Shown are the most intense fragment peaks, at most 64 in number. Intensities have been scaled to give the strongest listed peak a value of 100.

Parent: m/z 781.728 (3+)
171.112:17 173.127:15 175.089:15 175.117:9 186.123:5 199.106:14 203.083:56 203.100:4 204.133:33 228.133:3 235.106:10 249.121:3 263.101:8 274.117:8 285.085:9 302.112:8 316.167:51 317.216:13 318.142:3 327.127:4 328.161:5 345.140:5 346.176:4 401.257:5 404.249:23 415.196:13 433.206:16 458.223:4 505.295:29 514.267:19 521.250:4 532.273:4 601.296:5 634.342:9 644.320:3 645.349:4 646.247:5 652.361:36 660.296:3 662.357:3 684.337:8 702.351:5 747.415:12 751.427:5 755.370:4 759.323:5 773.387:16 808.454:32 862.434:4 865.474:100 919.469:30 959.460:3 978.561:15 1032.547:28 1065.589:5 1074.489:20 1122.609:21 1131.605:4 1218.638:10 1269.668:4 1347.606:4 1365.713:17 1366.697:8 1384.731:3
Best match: MAILGDTAWDFGSLGGVFTSIGK
Probability correct: 35%
Runners-up: MAILGDTAWDFGSLGGVFTSLGK, probability 30%; MAILGDTAWDFGSIGGVFTSIGK, probability 30%
I/L variants: identical fragment masses.
Fragment ions, assuming the first:
171.11,int(LG)
175.09,a(2)
186.12,y(2)-H2O
203.08,b(2)
204.13,y(2)
228.13,int(LGG)
235.11,int(DF-CO)
249.12,int(FT)
263.10,int(DF)
274.12,int(WD-CO)
302.11,int(WD)
316.17,b(3)
317.22,y(3)
345.14,int(GDTA)
404.25,y(4)
505.30,y(5)
601.30,b(6)
634.34,y(6)-H2O
652.36,y(6)
684.34,b(7)-H2O
702.35,b(7)
751.43,y(7)
755.37,b(8)-H2O
773.39,b(8)
808.45,y(8)
865.47,y(9)
959.46,b(9)
978.56,y(10)
1065.59,y(11)
1074.49,b(10)
1122.61,y(12)
1269.67,y(13)
1347.61,b(13)-H2O
1366.70,y(14)-H2O

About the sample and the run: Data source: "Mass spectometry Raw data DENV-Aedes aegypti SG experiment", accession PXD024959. The study's record names Aedes aegypti and Dengue virus. Cleavage enzyme: trypsin.